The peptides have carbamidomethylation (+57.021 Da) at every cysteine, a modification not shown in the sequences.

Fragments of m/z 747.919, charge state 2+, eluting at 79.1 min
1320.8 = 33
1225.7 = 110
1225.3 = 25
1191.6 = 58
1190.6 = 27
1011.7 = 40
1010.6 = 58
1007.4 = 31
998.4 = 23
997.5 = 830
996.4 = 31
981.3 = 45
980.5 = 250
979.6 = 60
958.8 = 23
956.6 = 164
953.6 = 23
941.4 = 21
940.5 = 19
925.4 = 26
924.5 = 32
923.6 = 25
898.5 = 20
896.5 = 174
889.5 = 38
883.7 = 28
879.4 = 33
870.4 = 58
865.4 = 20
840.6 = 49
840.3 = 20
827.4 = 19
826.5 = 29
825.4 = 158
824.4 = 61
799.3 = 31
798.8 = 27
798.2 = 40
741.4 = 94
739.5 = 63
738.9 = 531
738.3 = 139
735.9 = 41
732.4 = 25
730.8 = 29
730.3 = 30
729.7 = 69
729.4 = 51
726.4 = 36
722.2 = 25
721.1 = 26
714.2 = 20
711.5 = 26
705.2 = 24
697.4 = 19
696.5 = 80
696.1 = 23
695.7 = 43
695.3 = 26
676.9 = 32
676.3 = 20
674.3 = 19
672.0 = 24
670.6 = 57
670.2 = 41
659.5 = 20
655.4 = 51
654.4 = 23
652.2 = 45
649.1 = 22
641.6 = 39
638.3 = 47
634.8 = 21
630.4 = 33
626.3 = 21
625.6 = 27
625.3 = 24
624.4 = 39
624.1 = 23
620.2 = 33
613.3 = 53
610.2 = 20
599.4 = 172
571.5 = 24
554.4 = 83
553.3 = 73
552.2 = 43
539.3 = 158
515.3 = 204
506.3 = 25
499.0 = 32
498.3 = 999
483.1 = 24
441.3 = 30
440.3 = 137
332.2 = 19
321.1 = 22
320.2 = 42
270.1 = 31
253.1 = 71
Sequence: IRPGDLNVDQLVR
How sure: 0.99
Mods: none; Elemental formula: C64H111N21O20; Backbone bonds with an ion: 6 of 12; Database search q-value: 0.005; Protein: MPN domain-containing protein (AB1Y20_014962, A0AB34JZB1); Protein's organism: Prymnesium parvum; Residues whose order the peaks leave open: I1-R2, P3-D5, L6-N7, Q10-V12
Peak labels: {"y4": 515.3, "y5": 630.4, "y6": 729.4, "y8": 956.6, "y11": 1225.7, "b2": 270.1, "b5": 539.3, "b9": 980.5, "b12": 1320.8, "y4-NH3": 498.3, "y6-H2O": 711.5, "y7-H2O": 825.4, "b2-NH3": 253.1, "a6": 624.4, "precursor-H2O++": 738.9, "b9 isotope": 981.3}

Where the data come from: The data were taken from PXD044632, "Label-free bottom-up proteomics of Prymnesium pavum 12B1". Sampled organism(s): Prymnesium parvum. Experimental condition: strain: 12B1; material: lyophilized cell pellet; extract: tryptic peptides (urea/SDS lysate). The proteins had been digested by trypsin. Acquisition: CID on Orbitrap Fusion. Fragment masses are of low resolution, good to about 0.5 m/z.